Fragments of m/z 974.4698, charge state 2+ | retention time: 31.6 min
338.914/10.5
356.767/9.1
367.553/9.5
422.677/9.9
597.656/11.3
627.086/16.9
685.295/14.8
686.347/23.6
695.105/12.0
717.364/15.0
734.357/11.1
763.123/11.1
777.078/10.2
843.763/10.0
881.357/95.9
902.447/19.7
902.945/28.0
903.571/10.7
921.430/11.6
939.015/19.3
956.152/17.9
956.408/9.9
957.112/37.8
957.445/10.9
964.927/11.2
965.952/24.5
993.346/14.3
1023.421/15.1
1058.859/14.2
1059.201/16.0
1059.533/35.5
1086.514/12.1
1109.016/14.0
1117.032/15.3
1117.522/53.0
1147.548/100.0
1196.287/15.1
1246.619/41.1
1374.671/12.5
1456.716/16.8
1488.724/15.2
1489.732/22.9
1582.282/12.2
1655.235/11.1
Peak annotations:
734.357 → y6
1147.548 → y10
1246.619 → y11
1374.671 → y12
1488.724 → y13
902.447 → y16++
1086.514 → b11
1456.716 → b14
685.295 → b7-NH3
965.952 → precursor-NH3++
902.945 → y16++ isotope
1489.732 → y13 isotope
Candidate: SGPFANQVGEVQEIETDK (probable, 90%)
Modifications: none; Theoretical neutral mass: 1946.9222 Da; Precursor mass error: +1.5 ppm; Matched intensity: 35%; Bond coverage: 8 of 17; Protein match: Transcription termination/antitermination protein NusG (nusG, P0A095); Protein positions: 139-156; Organism: Staphylococcus aureus

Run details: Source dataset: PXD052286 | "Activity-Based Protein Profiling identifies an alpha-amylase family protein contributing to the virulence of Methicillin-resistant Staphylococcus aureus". Sample source (organism): Staphylococcus aureus. Conditions of this sample: strain: USA300 JE2; material: cells; medium: tryptic soy agar with 100 mM MgCl2; time: 24 h growth; extract: streptavidin enrichment of probe-labelled proteins. Proteolytic enzyme: trypsin. Instrument: LTQ Orbitrap, CID.